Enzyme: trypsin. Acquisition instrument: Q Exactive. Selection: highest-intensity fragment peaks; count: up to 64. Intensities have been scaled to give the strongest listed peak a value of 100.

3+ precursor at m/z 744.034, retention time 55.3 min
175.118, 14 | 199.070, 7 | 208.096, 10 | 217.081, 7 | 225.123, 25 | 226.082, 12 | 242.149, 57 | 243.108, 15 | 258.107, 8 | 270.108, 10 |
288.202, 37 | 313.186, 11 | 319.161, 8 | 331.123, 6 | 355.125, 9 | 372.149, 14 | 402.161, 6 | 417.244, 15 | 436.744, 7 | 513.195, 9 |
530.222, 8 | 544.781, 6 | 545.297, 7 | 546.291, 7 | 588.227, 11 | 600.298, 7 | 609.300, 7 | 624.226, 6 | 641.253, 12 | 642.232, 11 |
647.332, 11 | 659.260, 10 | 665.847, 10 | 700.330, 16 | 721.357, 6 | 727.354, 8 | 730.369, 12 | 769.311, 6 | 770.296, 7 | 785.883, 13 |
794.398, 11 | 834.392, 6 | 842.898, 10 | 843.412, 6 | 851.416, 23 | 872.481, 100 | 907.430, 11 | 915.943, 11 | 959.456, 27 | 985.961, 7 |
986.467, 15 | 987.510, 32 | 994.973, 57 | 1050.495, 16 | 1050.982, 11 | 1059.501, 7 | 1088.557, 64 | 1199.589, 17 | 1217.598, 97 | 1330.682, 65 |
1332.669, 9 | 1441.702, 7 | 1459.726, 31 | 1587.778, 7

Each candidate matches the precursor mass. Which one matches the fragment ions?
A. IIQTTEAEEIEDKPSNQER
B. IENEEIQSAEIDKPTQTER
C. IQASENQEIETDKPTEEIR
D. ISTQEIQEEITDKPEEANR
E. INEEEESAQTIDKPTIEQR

IQASENQEIETDKPTEEIR, listed as C. Matches among the b and y ions: 1 for A, 1 for B, 26 for C, 2 for D and 3 for E.

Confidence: very strong
Fragment assignments: 175.118 is y1, 199.070 is internal-SE-H2O, 217.081 is internal-SE, 225.123 is b2-NH3, 242.149 is b2, 243.108 is internal-NQ, 258.107 is internal-QE, 288.202 is y2, 313.186 is b3, 331.123 is internal-SEN, 372.149 is internal-ENQ, 402.161 is internal-ASEN, 417.244 is y3, 436.744 is y7++, 544.781 is y9++, 546.291 is y4, 600.298 is y10-H2O++, 609.300 is y10++, 647.332 is y5, 665.847 is y11++, 721.357 is y12-H2O++, 727.354 is y6-NH3, 730.369 is y12++, 785.883 is y13-NH3++, 794.398 is y13++, 834.392 is b15-NH3++, 842.898 is b15++, 851.416 is y14++, 872.481 is y7, 907.430 is b16++, 915.943 is y15++, 959.456 is y16++, 985.961 is y17-H2O++, 986.467 is y17-NH3++, 987.510 is y8, 994.973 is y17++, 1050.495 is y18-NH3++, 1088.557 is y9, 1199.589 is y10-H2O, 1217.598 is y10, 1330.682 is y11, 1441.702 is y12-H2O, 1459.726 is y12, 1587.778 is y13